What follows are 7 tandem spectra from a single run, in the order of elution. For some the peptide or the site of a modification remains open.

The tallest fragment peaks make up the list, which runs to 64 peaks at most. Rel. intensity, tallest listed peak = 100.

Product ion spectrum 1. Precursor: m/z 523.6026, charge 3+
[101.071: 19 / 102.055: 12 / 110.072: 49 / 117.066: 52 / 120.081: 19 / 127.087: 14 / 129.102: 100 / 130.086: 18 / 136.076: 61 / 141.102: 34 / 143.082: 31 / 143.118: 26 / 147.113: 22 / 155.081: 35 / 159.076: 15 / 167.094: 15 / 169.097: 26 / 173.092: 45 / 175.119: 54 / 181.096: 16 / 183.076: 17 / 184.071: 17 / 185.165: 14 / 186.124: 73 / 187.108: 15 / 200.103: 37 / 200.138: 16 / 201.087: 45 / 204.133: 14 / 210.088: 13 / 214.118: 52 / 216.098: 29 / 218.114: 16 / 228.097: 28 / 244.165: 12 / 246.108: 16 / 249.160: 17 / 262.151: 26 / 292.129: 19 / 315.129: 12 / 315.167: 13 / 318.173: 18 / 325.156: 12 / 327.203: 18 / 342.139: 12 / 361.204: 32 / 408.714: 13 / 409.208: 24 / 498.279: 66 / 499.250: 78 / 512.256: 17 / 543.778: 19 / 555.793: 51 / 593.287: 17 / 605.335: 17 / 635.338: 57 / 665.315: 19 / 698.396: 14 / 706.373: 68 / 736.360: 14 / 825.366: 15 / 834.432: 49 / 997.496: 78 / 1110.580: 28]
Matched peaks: 499.25 = y8^2+, 997.50 = y8, 186.12 = internal-NV-28, 706.37 = y6, 498.28 = y4, 136.08 = Y immonium, 635.34 = y5, 175.12 = y1, 117.07 = a1, 214.12 = internal-NV, 555.79 = y9^2+, 834.43 = y7, 110.07 = H immonium, 200.10 = internal-QA, 216.10 = internal-TN, 228.10 = b2-18, 1110.58 = y9, 169.10 = internal-VS-18, 262.15 = y2, 409.21 = y7-17^2+, 292.13 = internal-YQ, 101.07 = Q immonium, 318.17 = y5^2+, 327.20 = internal-NVI, 218.11 = a2, 246.11 = b2, 187.11 = internal-VS, 315.17 = internal-TNV, 408.71 = y7-18^2+, 342.14 = b3-18
ID: (cam)-STNVIYQAHHVSR
How sure: moderate, 65%
Next best: something unlisted (very weak, 35%)

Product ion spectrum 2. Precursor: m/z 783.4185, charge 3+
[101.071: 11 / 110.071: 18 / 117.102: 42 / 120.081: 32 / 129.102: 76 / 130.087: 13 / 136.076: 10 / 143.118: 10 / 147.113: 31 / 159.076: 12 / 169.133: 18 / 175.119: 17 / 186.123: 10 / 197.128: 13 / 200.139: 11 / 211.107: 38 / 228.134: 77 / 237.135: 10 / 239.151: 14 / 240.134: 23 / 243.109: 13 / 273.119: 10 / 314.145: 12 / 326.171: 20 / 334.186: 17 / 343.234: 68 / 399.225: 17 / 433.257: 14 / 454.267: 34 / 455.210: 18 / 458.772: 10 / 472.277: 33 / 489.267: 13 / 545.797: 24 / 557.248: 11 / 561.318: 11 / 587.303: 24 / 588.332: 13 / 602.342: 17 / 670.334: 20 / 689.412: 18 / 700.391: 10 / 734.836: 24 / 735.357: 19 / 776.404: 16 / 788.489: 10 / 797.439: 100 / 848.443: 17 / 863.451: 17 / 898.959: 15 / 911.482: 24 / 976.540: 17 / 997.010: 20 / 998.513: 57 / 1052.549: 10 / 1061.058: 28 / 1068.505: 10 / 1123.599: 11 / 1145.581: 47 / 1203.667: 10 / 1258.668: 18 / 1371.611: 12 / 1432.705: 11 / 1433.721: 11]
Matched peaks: nothing assigned
ID: no reliable match

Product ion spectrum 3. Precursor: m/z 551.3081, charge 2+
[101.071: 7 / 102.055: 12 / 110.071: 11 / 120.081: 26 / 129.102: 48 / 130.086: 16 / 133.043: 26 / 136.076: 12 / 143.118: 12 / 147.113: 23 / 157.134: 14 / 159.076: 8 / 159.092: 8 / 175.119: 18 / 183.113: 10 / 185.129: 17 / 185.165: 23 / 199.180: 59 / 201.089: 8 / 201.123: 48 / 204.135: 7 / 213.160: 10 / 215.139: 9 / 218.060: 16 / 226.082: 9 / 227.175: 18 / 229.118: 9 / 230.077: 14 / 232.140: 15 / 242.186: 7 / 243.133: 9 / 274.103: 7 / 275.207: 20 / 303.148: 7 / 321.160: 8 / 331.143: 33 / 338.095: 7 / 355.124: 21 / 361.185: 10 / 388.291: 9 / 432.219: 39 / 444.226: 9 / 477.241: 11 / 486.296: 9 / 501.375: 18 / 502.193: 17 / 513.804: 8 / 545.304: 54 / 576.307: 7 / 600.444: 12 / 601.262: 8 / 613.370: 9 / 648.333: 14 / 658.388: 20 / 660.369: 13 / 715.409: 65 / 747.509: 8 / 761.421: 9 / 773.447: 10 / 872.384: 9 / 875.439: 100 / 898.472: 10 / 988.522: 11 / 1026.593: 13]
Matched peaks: 875.44 = y7, 715.41 = y6, 199.18 = a2, 545.30 = y4, 432.22 = y3, 331.14 = internal-LC(cam)G, 133.04 = C(cam) immonium, 658.39 = y5, 175.12 = y1, 227.18 = b2, 988.52 = y8, 361.19 = y2, 444.23 = b4
ID: LLC(cam)GLLAE(cam)R
How sure: moderate, 75%
Next best: something unlisted (very weak, 25%)

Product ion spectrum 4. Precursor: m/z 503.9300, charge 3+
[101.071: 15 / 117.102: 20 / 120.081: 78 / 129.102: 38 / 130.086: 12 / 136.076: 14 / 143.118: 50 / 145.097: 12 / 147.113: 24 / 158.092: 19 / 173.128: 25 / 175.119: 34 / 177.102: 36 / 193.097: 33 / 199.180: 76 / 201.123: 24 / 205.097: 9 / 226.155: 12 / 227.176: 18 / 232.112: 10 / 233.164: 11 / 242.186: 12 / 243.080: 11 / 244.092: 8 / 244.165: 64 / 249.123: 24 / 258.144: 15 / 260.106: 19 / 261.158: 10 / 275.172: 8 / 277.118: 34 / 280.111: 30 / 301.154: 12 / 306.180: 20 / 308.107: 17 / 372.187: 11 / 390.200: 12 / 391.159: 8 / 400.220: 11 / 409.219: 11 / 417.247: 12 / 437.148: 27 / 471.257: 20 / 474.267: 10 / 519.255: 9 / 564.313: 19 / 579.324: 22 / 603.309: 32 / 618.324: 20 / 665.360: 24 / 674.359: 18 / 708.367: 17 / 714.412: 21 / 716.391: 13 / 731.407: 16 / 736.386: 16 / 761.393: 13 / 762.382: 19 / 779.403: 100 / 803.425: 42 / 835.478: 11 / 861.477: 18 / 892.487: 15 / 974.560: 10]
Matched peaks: 120.08 = F immonium, 244.17 = y2, 129.10 = y1-18, 147.11 = y1, 714.41 = y6, 260.11 = b2, 861.48 = y7, 130.09 = y1-17, 226.16 = y2-18, 232.11 = a2, 974.56 = y8
ID: VC(cam)FELFAD(cam)KVPK
How sure: weak, 50%
Next best: VC(cam)FELFADK(cam)VPK (very weak, 20%); something unlisted (very weak, 30%)
Positional isomers that this scan does not fully resolve.

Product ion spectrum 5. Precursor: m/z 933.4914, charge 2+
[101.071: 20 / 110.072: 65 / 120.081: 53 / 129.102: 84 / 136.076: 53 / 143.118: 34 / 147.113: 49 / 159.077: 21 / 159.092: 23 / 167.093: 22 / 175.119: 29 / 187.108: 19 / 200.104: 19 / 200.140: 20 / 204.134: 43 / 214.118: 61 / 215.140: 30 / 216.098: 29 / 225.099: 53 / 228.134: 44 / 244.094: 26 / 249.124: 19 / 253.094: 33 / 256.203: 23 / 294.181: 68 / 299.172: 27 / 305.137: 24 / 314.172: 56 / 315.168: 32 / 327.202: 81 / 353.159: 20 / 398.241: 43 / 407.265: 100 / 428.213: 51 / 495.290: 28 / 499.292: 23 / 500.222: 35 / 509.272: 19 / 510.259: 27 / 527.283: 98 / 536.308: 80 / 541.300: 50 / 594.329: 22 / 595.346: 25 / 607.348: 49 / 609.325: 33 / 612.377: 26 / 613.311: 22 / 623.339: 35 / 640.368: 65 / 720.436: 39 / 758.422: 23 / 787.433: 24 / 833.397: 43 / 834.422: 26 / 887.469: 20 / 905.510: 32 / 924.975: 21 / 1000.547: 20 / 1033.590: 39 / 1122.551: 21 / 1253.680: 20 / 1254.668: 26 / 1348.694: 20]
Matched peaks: 129.10 = y1-18, 110.07 = H immonium, 120.08 = F immonium, 225.10 = b2, 136.08 = Y immonium, 147.11 = y1, 833.40 = b7, 1033.59 = y8, 500.22 = b4, 609.33 = y4, 315.17 = y2-18, 613.31 = b5, 924.98 = parent-17^2+, 1253.68 = y10, 353.16 = b3, 101.07 = Q immonium
ID: HSQFIGYPITLYLE(cam)K
How sure: moderate, 70%
Next best: something unlisted (very weak, 30%)

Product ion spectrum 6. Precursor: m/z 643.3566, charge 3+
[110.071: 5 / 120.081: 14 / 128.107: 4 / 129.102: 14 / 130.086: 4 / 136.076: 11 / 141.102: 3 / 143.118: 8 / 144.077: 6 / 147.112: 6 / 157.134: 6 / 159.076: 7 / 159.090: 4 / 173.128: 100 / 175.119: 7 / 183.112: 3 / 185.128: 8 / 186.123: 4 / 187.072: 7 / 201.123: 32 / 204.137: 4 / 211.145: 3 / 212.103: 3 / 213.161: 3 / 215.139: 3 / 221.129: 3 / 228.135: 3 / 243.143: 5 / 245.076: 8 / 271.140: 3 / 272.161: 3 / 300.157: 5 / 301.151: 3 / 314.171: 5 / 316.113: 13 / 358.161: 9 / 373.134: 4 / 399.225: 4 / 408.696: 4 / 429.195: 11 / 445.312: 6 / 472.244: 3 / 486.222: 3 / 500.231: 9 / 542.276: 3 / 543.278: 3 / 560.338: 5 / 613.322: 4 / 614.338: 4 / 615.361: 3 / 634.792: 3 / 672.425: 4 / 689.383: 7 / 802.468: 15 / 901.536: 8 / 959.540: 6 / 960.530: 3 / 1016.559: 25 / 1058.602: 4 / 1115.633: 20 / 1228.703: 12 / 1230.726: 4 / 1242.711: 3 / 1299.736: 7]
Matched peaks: 173.13 = a2, 201.12 = b2, 1016.56 = y8, 1115.63 = y9, 802.47 = y6, 129.10 = y1-18, 316.11 = internal-ADE, 1228.70 = y10, 429.20 = internal-LADE, 358.16 = internal-DEL, 185.13 = internal-LA, 245.08 = internal-DE, 901.54 = y7, 187.07 = internal-AD, 689.38 = y5, 1299.74 = y11, 159.08 = internal-AD-28, 147.11 = y1, 445.31 = y3, 157.13 = internal-LA-28, 314.17 = internal-ELA, 560.34 = y4, 300.16 = internal-LAD, 399.23 = internal-ALVD, 130.09 = y1-17, 272.16 = b3, 183.11 = b2-18, 301.15 = internal-DK(cam), 543.28 = internal-LEDK(cam), 213.16 = internal-LV
ID: SLADELALVDVLEDK(cam)LK
How sure: moderate, 65%
Next best: SLADELALVDVLED(cam)KLK (very weak, 5%); something unlisted (very weak, 30%)
Positional isomers that this scan does not fully resolve.

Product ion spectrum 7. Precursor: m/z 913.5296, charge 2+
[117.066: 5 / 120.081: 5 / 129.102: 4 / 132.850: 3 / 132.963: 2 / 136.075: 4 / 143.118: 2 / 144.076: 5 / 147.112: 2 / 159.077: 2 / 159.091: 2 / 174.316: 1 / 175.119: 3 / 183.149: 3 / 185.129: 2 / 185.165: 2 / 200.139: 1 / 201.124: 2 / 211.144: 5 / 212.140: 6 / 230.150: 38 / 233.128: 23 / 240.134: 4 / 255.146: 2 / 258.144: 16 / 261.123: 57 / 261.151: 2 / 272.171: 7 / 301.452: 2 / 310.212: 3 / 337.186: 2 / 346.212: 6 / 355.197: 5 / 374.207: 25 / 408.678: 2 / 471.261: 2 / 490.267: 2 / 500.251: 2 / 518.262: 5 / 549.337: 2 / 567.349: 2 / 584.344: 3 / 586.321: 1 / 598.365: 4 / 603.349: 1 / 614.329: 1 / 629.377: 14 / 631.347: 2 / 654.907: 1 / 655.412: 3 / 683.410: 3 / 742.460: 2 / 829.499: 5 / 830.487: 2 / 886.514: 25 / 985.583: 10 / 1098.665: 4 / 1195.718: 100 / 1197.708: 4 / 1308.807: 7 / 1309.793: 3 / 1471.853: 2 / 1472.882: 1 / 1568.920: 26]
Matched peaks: 1195.72 = y11, 261.12 = internal-PY, 230.15 = a2, 1568.92 = y14, 886.51 = y8, 374.21 = internal-LPY, 233.13 = internal-PY-28, 258.14 = b2, 629.38 = y5, 985.58 = y9, 1308.81 = y12, 272.17 = y2, 211.14 = internal-LP, 120.08 = F immonium, 117.07 = a1, 518.26 = b4, 829.50 = y7, 355.20 = b3, 1098.67 = y10, 598.37 = y11^2+, 240.13 = b2-18, 136.08 = Y immonium, 183.15 = internal-LP-28, 584.34 = internal-PYLPL, 310.21 = internal-PLV, 683.41 = internal-PYLPLV, 175.12 = y1, 1471.85 = y13, 500.25 = b4-18, 742.46 = y6, 631.35 = b5, 567.35 = internal-PLVGSL, 490.27 = a4, 255.15 = y2-17, 201.12 = internal-SL, 471.26 = internal-PYLP, 337.19 = b3-18, 603.35 = a5, 654.91 = y12^2+
ID: (cam)-SLPYLPLVGSLPFLPR
How sure: weak, 60%
Next best: something unlisted (weak, 40%)

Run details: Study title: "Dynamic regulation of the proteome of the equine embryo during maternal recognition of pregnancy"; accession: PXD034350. Organism of origin: Equus caballus. Sample conditions: material: embryo (conceptus). Peptides were generated by digestion with trypsin. Note that the data were acquired on Q Exactive HF with HCD fragmentation.